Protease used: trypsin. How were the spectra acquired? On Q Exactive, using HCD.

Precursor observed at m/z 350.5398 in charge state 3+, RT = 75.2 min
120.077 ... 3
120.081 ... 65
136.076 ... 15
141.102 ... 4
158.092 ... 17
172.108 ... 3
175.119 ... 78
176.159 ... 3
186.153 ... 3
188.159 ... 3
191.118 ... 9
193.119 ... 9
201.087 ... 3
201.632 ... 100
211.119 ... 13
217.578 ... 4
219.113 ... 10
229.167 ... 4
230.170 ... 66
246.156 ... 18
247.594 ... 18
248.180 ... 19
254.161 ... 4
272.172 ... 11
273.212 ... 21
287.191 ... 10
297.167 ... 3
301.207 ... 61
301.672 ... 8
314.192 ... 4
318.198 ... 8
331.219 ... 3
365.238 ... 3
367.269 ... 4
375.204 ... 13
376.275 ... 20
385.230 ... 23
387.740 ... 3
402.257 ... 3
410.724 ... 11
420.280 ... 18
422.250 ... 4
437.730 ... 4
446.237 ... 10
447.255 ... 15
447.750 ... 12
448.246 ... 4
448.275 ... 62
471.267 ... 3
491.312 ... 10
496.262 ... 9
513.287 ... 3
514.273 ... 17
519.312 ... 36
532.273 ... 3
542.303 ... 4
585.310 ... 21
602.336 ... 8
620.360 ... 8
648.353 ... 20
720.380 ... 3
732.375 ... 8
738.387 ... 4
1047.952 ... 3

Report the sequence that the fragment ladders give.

The neutral mass calculated from the precursor m/z 350.5398 and charge 3+ is 1048.598 Da.

From a start of water plus a proton (19.018), the y ions read from the C-terminal end:
y1 175.119: +156.101 = R
y2 331.219: +156.100 = R
y3 402.257: +71.038 = A
y5 602.336: +200.079 = maybe A + E; order not shown
The last y ion falls 447.27 short of MH+, which corresponds to maybe A + F, after taking off the terminal +229.16; order not shown

Starting from a proton (1.007), the b series reads from the N-terminus:
b1 301.207: +300.200 = A with the terminal +229.16
b2 448.275: +147.068 = F
b3 519.312: +71.037 = A
b4 648.353: +129.041 = E
From the final b ion to the full peptide (MH+, water subtracted): 383.24 = a gap of unknown composition

Peptide: (tmt)-AFAEARR | calculated mass: 1048.598 Da.

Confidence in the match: confident, 99%
Peaks accounted for: y1 +R at 175.119 | y2 +R at 331.219 | y3 +A at 402.257 | y3++ at 201.632 | y5 +AE at 602.336 | y5++ at 301.672 | y6++ +F at 375.204 | b1 +(tmt)-A at 301.207 | b2 +F at 448.275 | b3 +A at 519.312 | b4 +E at 648.353 | y1-NH3 at 158.092 | y2-NH3 at 314.192 | y3-NH3 at 385.230 | y3-NH3++ at 193.119 | y4-H2O at 513.287 | y4-NH3 at 514.273 | y5-NH3 at 585.310 | y6-NH3 at 732.375 | a1 at 273.212 | a2 at 420.280 | a3 at 491.312 | a4 at 620.360 | FA-CO internal at 191.118 | AE internal at 201.087 | FA internal at 219.113 | Imm-F at 120.081 | whole tag at 230.170